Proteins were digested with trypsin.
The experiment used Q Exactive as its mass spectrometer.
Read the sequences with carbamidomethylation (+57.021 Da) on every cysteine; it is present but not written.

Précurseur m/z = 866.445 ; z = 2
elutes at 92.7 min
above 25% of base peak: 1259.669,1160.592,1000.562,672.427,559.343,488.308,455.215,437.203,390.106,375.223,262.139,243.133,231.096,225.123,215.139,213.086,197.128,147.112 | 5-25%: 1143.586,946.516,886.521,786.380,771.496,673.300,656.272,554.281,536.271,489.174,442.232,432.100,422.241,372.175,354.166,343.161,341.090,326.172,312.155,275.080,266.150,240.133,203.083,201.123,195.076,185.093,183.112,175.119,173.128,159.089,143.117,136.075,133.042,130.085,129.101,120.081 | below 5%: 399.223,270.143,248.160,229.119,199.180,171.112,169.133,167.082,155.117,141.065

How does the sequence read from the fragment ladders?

Precursor m/z 866.445, charge 2+, neutral mass 1730.875 Da.

y ions, from the C-terminus, starting at water plus a proton (19.018):
y1 147.112: +128.094 = K
y2 262.139: +115.027 = D
y3 375.223: +113.084 = L/I
y4 488.308: +113.085 = L/I
y5 559.343: +71.035 = A
y6 672.427: +113.084 = L/I
y7 771.496: +99.069 = V
y8 886.521: +115.025 = D
y9 1000.562: +114.041 = N
y10 1160.592: +160.030 = C(+57.02)
y11 1259.669: +99.077 = V
Gap from the last y ion to MH+: 472.21 = an unassigned stretch

Reading the b ions from the N-terminus, with a proton (1.007) as the start:
b2 243.133: +242.126 = a mass that would fit E + L/I, or K + N
b3 372.175: +129.042 = E

Given the precursor mass, the b ion at 372.175 and the y ion at 1259.669 break bonds that are 101.05 apart: T

The steps fix [242.126 Da]ETVCNDVLALLDK, where a mass stands for residues that they leave open. Each L may be isoleucine.

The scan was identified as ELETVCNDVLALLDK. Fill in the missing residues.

EL accounts for the 242.126 gap (calc. 242.127).
Calculated mass 1730.876 Da; observed 1730.875 Da.

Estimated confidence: almost certain, 99%
Annotation: y1-H2O 129.101 | y1-NH3 130.085 | imm(C(cam)) 133.042 | y1 147.112 | internal TV-CO 173.128 | internal TV-H2O 183.112 | internal TV 201.123 | internal ET-H2O 213.086 | a2 215.139 | b2-H2O 225.123 | internal LD 229.119 | internal ET 231.096 | b2 243.133 | y2 262.139 | internal CN 275.080 | b3-H2O 354.166 | b3 372.175 | y3 375.223 | internal CND 390.106 | internal DVLA 399.223 | internal NDVL 442.232 | b4-H2O 455.215 | y4 488.308 | internal VCND 489.174 | b5-H2O 554.281 | y5 559.343 | y6 672.427 | y7 771.496 | y8 886.521 | y9 1000.562 | y10 1160.592 | y11 1259.669